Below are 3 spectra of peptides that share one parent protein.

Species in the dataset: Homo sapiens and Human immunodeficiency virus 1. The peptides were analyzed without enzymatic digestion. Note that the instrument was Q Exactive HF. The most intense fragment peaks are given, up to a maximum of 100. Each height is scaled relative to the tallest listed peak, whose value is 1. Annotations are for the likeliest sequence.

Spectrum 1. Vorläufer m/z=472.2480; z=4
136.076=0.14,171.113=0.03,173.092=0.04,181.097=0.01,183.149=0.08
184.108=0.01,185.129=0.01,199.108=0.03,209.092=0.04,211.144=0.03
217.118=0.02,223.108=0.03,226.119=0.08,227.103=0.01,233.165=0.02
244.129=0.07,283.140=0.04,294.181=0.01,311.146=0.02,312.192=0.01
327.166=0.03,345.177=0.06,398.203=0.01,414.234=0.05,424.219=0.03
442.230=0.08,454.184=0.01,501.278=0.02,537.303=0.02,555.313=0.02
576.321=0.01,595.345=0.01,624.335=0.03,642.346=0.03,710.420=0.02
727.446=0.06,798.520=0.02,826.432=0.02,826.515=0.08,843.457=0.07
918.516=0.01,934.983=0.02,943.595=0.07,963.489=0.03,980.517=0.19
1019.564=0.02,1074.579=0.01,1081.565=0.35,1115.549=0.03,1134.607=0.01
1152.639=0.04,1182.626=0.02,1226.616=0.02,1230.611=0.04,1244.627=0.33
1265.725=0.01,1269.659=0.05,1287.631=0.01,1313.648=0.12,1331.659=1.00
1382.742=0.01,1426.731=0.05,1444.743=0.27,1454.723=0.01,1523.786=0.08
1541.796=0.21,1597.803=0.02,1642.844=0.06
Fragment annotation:
217.12	y2
501.28	y5
843.46	y7
980.52	y8
1081.57	y9
1244.63	y10
1331.66	y11
1444.74	y12
1541.80	y13
1642.84	y14
244.13	b2
345.18	b3
173.09	b3 2+
442.23	b4
555.31	b5
642.35	b6
199.11	y2-H2O
826.43	y7-NH3
963.49	y8-NH3
1226.62	y10-H2O
1313.65	y11-H2O
1426.73	y12-H2O
1523.79	y13-H2O
226.12	b2-H2O
227.10	b2-NH3
327.17	b3-H2O
424.22	b4-H2O
537.30	b5-H2O
624.34	b6-H2O
414.23	a4
183.15	internal PL-CO
211.14	internal PL
294.18	internal TPL-H2O
312.19	internal TPL
136.08	immonium Y
Candidate: DKTPLSYTHWRAGRPT [99%]

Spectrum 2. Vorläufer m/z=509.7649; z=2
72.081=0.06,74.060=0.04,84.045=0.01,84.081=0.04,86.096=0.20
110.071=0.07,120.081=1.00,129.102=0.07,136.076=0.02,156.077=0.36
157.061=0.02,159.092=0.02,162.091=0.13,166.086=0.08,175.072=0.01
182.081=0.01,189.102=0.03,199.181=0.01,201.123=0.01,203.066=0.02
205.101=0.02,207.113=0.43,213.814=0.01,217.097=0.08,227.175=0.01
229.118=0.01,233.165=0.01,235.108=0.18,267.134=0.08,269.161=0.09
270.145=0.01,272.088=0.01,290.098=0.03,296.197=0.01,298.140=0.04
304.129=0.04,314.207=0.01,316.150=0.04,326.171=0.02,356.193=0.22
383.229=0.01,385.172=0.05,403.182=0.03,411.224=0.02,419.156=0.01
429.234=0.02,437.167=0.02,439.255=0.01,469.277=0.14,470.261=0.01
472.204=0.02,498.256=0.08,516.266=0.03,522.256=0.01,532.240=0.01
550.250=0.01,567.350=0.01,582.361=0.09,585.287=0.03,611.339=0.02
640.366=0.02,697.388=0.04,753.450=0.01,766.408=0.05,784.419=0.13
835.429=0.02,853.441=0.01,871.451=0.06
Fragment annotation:
156.08	y1
269.16	y2
356.19	y3
469.28	y4
582.36	y5
697.39	y6
784.42	y7
871.45	y8
235.11	b2
437.17	b4
550.25	b5
766.41	y7-H2O
853.44	y8-H2O
217.10	b2-H2O
304.13	b3-H2O
419.16	b4-H2O
532.24	b5-H2O
207.11	a2
522.26	a5
157.06	internal SS-H2O
175.07	internal SS
199.18	internal LI-CO
201.12	internal IS
203.07	internal SD
227.18	internal LI
229.12	internal DL
272.09	internal SSD-H2O
290.10	internal SSD
296.20	internal LIS-H2O
298.14	internal SDL-H2O
314.21	internal LIS
316.15	internal SDL
403.18	internal SSDL
429.23	internal SDLI
86.10	immonium L/I
110.07	immonium H
120.08	immonium F
Candidate: FSSDLISIH [99%]

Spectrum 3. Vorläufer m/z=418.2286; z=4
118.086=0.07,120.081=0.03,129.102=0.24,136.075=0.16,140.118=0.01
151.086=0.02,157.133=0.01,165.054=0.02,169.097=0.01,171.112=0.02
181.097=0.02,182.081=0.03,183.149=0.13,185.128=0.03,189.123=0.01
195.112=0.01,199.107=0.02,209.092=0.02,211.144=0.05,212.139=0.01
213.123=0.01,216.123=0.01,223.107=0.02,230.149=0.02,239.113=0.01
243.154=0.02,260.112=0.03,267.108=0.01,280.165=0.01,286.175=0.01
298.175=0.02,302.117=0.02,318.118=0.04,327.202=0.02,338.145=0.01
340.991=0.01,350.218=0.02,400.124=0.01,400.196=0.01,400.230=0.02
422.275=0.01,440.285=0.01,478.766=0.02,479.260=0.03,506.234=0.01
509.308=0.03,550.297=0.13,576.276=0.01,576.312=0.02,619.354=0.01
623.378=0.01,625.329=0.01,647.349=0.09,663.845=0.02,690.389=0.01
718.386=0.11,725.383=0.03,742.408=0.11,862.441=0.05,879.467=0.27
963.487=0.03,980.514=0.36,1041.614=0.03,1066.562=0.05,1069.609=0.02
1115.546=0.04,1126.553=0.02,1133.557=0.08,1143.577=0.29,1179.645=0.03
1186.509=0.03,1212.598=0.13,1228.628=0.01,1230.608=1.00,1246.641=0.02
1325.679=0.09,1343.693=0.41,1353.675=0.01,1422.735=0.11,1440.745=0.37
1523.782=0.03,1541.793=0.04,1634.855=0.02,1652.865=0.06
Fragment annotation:
400.23	y4
742.41	y6
879.47	y7
980.51	y8
1143.58	y9
1230.61	y10
1343.69	y11
1440.75	y12
1541.79	y13
230.15	b2
327.20	b3
440.29	b4
725.38	y6-NH3
862.44	y7-NH3
963.49	y8-NH3
1126.55	y9-NH3
1212.60	y10-H2O
1325.68	y11-H2O
1422.74	y12-H2O
1523.78	y13-H2O
212.14	b2-H2O
213.12	b2-NH3
422.28	b4-H2O
509.31	b5-H2O
171.11	internal TP-CO
181.10	internal TP-H2O
183.15	internal PL-CO
199.11	internal TP
211.14	internal PL
239.11	internal TH
280.17	internal PLS-H2O
298.18	internal PLS
136.08	immonium Y
Candidate: KTPLSYTHWRAGRP [99%]
Looks chimeric with: ALRPSTSRSLY, 3+, precursor 417.57. Ions: y1 182.08, b2 185.13, y5 625.33, y9 1066.56, b10 1069.61, y10 1179.65

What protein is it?
Lymphocyte antigen 75 (LY75, O60449, Homo sapiens).